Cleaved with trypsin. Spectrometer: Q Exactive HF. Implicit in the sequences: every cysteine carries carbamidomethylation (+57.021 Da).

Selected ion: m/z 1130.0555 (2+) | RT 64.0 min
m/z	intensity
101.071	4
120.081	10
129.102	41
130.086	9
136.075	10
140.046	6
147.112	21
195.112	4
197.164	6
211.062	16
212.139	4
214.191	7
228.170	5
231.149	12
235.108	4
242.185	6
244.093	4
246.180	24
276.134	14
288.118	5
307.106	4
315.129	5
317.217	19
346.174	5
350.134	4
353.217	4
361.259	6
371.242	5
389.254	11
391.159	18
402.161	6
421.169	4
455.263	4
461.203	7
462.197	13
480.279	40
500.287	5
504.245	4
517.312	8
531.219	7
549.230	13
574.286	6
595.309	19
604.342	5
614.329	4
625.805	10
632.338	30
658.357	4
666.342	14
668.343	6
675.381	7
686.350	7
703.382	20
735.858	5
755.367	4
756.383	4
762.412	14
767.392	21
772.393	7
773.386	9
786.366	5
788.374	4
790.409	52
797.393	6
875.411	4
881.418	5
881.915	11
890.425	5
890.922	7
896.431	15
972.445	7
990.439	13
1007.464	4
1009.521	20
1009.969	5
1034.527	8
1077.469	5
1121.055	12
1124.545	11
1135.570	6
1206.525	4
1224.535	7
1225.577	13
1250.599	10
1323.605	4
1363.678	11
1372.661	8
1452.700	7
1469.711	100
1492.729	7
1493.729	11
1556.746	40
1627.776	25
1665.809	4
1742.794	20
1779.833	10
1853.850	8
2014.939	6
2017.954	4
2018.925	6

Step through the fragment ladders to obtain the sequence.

The 2+ precursor at m/z 1130.0555 corresponds to a neutral mass of 2258.096 Da.

y ladder, starting at 19.018 for water plus a proton, read from the C-terminus:
y1 147.112: +128.094 = K
y2 246.180: +99.068 = V
y3 317.217: +71.037 = A
y4 480.279: +163.062 = Y
y5 595.309: +115.030 = D
y6 666.342: +71.033 = A
y7 767.392: +101.050 = T
y8 896.431: +129.039 = E
y9 1009.521: +113.090 = L/I
y10 1124.545: +115.024 = D
y11 1225.577: +101.032 = T
y12 1372.661: +147.084 = F
y13 1469.711: +97.050 = P
y14 1556.746: +87.035 = S
y15 1627.776: +71.030 = A
y16 1742.794: +115.018 = D
Last y ion to whole peptide (MH+): 516.31 = a gap, left open

The b series is read from the N-terminus and starts from a proton (1.007):
b2 242.185: +241.178 = maybe K + L/I; order not shown
b3 389.254: +147.069 = F
b4 517.312: +128.058 = Q
b5 632.338: +115.026 = D
b6 703.382: +71.044 = A
b7 790.409: +87.027 = S
b9 1034.527: +244.118 = maybe F + P, or L/I + M; order not shown
b10 1135.570: +101.043 = T
b11 1250.599: +115.029 = D
b12 1363.678: +113.079 = L/I
b13 1492.729: +129.051 = E
b ion 1779.833: +287.104 = a gap, left open

The steps fix (241.178 Da)FQDASPFTDLETADYAVK, where a mass stands for residues that they leave open. Any L could be I.

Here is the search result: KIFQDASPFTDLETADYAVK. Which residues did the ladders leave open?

- KI: calculated 241.179, observed 241.178
The whole peptide comes to 2258.111 Da, against 2258.096 measured.

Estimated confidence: 90%
Assignments: 101.071: imm. Q, 120.081: imm. F, 129.102: y1-H2O, 130.086: y1-NH3, 136.075: imm. Y, 147.112: y1, 214.191: a2, 228.170: y2-H2O, 235.108: internal-YA, 242.185: b2, 244.093: internal-QD, 246.180: y2, 276.134: internal-FQ, 288.118: internal-TAD, 315.129: internal-QDA, 317.217: y3, 346.174: internal-PFT, 350.134: internal-ADY, 361.259: a3, 371.242: b3-H2O, 389.254: b3, 391.159: internal-FQD, 402.161: internal-QDAS, 421.169: internal-ADYA, 461.203: internal-PFTD, 462.197: internal-FQDA, 480.279: y4, 500.287: b4-NH3, 504.245: internal-IFQD, 517.312: b4, 574.286: internal-PFTDL, 595.309: y5, 604.342: a5, 614.329: b5-H2O, 625.805: b11^2+, 632.338: b5, 666.342: y6, 675.381: a6, 686.350: b6-NH3, 703.382: b6, 762.412: a7, 767.392: y7, 772.393: b7-H2O, 773.386: b7-NH3, 788.374: b14-H2O^2+, 790.409: b7, 797.393: b14^2+, 881.418: b16-H2O^2+, 881.915: b16-NH3^2+, 890.425: b16^2+, 890.922: b16^2+ 13C, 896.431: y8, 1007.464: b18^2+, 1009.521: y9, 1034.527: b9, 1121.055: precursor-H2O^2+, 1124.545: y10, 1135.570: b10, 1225.577: y11, 1250.599: b11, 1363.678: b12, 1372.661: y12, 1452.700: y13-NH3, 1469.711: y13, 1492.729: b13, 1493.729: b13 13C, 1556.746: y14, 1627.776: y15, 1742.794: y16, 1779.833: b16, 1853.850: y17-NH3, 2017.954: y18